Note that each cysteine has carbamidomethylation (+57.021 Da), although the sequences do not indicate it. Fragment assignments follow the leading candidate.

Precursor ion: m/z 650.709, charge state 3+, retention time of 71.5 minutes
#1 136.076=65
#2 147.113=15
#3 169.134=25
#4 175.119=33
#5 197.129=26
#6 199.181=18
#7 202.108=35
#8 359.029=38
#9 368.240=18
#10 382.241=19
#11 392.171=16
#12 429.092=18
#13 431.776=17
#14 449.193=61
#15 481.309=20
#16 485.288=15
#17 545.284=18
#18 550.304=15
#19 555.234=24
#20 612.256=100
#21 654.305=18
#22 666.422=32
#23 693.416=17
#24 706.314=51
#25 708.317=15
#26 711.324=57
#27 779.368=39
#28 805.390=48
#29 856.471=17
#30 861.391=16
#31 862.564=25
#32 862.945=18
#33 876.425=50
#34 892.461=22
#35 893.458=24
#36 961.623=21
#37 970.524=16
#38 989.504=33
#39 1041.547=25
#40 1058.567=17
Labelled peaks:
- 147.113: y1
- 706.314: y7
- 805.390: y8
- 876.425: y9
- 989.504: y10
- 666.422: b6
- 382.241: b7^2
- 431.776: b8^2
- 961.623: b9
- 481.309: b9^2
- 169.134: b3-18^2
- 199.181: a2
Call: LLKDPVPVVLAVCDAAAAK (confidence 0.90)
Modifications: only the fixed ones
Calculated monoisotopic mass: 1949.1020 Da
Cleavages seen: 8 of 18
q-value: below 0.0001
Protein's organism: Ectocarpus siliculosus
Observed mass: 1949.105 Da

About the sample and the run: In terms of species, the sample is from Ectocarpus siliculosus. Experimental condition: strain: Ec32; material: histones from isolated nuclei; extract: acid-extracted histones, SDS-PAGE gel band, protease digest. Protein digestion was performed with trypsin. Which instrument and fragmentation? Q Exactive HF-X and HCD.